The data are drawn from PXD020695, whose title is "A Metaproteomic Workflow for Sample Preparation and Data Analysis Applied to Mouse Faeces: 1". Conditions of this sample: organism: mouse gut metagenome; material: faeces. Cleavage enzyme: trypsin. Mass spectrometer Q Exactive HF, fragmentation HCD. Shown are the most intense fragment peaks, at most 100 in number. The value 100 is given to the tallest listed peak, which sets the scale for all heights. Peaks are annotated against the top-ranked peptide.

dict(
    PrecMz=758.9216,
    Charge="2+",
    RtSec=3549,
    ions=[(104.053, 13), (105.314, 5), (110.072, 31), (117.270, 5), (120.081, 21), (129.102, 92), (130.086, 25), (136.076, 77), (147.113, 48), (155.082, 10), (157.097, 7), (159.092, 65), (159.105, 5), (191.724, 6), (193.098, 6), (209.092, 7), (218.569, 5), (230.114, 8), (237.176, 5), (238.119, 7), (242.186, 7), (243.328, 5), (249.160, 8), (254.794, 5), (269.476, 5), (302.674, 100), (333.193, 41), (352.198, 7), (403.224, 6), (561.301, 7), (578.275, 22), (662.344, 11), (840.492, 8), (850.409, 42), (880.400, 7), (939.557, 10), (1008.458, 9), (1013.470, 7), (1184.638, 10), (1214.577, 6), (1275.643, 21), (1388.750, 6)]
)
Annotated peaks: y_1 +K 147.113, y_2 +W 333.193, y_4 +NM 578.275, y_10 1275.643, y_11 +L 1388.750, b_2 +KL 242.186, b_7 840.492, b_8 +V 939.557, b_10 +NM 1184.638, y_1-H2O 129.102, y_1-NH3 130.086, imm M 104.053, imm W 159.092
Leading candidate: KLTQQQLVNMWK
Match probability: 99%
Also possible: nothing close
Modifications: none
Molecular formula: C68H113N19O18S
Monoisotopic mass: 1515.8232 Da
Error: +3.6 ppm
Explained intensity: 46%
Backbone bonds with an ion: 6 of 11
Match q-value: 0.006
Measured neutral mass: 1515.829 Da
Residues the ladder does not order: T3-L7, N9-M10